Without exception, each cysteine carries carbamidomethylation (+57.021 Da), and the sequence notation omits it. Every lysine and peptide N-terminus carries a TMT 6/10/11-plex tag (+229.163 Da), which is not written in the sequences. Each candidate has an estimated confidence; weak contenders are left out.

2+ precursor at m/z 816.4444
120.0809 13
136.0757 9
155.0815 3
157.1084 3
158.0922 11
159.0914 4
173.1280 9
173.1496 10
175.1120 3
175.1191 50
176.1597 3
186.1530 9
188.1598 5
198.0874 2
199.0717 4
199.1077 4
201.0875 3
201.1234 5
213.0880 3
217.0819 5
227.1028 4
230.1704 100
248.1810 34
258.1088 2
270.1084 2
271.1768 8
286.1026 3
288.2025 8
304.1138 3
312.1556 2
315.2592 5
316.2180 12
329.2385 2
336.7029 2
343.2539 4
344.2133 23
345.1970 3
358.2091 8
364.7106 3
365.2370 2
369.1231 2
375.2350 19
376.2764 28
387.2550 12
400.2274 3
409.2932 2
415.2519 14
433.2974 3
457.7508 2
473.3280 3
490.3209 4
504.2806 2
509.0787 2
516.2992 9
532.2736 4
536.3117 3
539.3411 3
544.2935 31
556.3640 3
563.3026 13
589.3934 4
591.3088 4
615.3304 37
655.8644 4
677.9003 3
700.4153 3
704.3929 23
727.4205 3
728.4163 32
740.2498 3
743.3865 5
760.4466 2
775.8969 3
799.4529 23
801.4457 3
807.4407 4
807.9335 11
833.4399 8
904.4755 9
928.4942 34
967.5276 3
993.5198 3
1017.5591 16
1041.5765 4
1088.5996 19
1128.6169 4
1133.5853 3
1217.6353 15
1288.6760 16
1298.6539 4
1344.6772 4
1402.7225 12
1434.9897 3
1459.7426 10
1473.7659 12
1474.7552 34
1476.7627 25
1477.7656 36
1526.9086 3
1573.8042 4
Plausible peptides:
- NAEALAELSESLR | 99%
Mods: only the fixed ones
Molecular formula: C66[13C]4H119N18[15N]O25
Monoisotopic mass: 1630.8729 Da
Precursor mass error: +0.8 ppm
Intensity explained: 61%
Bond coverage: 12 of 12
Protein: Probable E3 ubiquitin-protein ligase IRF2BPL (IRF2BPL, Q9H1B7)
Location: 350-362
Stretches of unproven order: none
Identified fragments: 157.11 is y1-H2O, 158.09 is y1-NH3, 173.13 is LS-CO internal, 175.12 is y1, 199.07 is SE-H2O internal, 201.09 is AE internal, 201.12 is LS internal, 217.08 is SE internal, 230.17 is cleaved tag, 271.18 is y2-NH3, 286.10 is SES-H2O internal, 288.20 is y2, 304.11 is SES internal, 316.22 is a1, 344.21 is b1, 358.21 is y3-NH3, 375.24 is y3, 387.26 is a2, 415.25 is b2, 504.28 is y4, 516.30 is a3, 544.29 is b3, 591.31 is y5, 615.33 is b4, 700.42 is a5, 704.39 is y6, 728.42 is b5, 799.45 is b6, 807.44 is p-H2O^2+, 807.93 is p-NH3^2+, 833.44 is y7, 904.48 is y8, 928.49 is b7, 1017.56 is y9, 1041.58 is b8, 1088.60 is y10, 1128.62 is b9, 1217.64 is y11, 1288.68 is y12, 1344.68 is b11

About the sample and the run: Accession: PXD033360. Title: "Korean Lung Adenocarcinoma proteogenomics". Organism of origin: Homo sapiens. Conditions of this sample: material: lung tissue; clinical group: never-smoker lung adenocarcinoma without EGFR or ALK alteration; extract: tryptic peptides, high-pH reversed-phase fraction, global proteome; fraction: 8. Digest: trypsin. Recorded with HCD fragmentation (instrument: Q Exactive).